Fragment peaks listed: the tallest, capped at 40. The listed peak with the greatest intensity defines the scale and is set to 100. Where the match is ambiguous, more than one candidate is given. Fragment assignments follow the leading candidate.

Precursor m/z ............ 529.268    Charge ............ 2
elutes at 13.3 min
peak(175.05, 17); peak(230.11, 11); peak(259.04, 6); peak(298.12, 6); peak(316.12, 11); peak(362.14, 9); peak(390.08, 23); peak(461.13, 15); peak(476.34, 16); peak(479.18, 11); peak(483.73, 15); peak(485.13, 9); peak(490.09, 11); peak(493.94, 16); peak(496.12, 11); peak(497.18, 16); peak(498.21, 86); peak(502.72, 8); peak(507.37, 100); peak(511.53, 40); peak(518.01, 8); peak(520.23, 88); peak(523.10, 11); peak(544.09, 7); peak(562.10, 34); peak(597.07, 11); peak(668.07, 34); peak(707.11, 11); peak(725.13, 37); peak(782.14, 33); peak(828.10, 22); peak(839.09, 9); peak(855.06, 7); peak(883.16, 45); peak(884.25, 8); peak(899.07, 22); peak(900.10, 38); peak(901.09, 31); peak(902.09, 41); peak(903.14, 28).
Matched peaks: 175.05 y1, 259.04 y2-NH3, 316.12 y3-NH3, 362.14 a1, 390.08 b1, 461.13 b2, 496.12 y4, 520.23 p-H2O++, 544.09 b3-H2O, 562.10 b3, 597.07 y5, 668.07 y6, 707.11 b4-H2O, 725.13 b4, 782.14 b5, 855.06 a6, 883.16 b6, 884.25 b6 M+1
Peptide: (+229.16)-C(+57.02)ATYGTR
How sure: 0.99
Could also be: none found
Modifications: a TMT 6/10/11-plex tag on the N-terminus and carbamidomethylation on C1
Elemental formula: C41[13C]4H73N12[15N]O14S
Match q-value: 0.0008
Protein: Transport and Golgi organization 2 homolog (Tango2, P54797)
Order taken from the database: none

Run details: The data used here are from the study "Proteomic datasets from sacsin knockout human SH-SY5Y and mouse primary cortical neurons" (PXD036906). Sample origin: Mus musculus. The peptides come from proteins digested with trypsin. Fragmentation | CID. Fragments were measured at unit resolution, so match them within 0.5 m/z.